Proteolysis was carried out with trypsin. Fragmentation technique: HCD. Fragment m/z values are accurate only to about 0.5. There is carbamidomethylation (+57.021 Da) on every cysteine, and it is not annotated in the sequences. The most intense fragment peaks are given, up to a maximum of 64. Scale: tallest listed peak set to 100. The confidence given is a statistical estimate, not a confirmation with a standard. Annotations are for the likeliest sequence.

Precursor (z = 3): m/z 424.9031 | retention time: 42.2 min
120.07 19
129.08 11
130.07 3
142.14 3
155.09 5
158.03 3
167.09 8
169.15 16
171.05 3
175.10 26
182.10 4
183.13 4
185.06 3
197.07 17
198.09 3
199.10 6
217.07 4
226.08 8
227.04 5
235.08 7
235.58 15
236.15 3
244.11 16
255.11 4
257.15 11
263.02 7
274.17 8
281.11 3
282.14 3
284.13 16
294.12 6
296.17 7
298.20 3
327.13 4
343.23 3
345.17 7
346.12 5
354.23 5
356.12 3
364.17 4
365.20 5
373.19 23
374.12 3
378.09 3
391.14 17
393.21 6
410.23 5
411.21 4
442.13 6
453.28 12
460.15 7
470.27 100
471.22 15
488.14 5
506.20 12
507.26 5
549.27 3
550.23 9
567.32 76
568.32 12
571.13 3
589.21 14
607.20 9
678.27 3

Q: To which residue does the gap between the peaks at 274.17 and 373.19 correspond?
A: The gap equals 99.02 and corresponds to valine (V), which has a residue mass of 99.07.

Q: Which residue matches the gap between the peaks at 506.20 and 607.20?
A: The step is 101.00; threonine (T) has residue mass 101.05 and matches it.

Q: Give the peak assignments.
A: 120.07 = imm F | 158.03 = y1-NH3 | 175.10 = y1 | 226.08 = b2-H2O | 235.58 = y4(2+) | 244.11 = b2 | 257.15 = y2-NH3 | 274.17 = y2 | 284.13 = y5(2+) | 373.19 = y3 | 391.14 = b3 | 453.28 = y4-NH3 | 470.27 = y4 | 471.22 = y4+i | 488.14 = b4-H2O | 506.20 = b4 | 507.26 = b4+i | 550.23 = b10(2+) or y5-NH3 | 567.32 = y5 | 568.32 = y5+i | 589.21 = b5-H2O | 607.20 = b5

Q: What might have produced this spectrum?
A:
* KDFDTVPPVVR, firm, 99%

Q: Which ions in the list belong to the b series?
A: b2, b3, b4 and b5.

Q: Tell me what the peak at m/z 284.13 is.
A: That's y5(2+) at m/z 284.13, in other words the last 5 residues (PPVVR), charge 2+.

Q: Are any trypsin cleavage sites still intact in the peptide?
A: Cleavage did not occur after K1; the total is 1.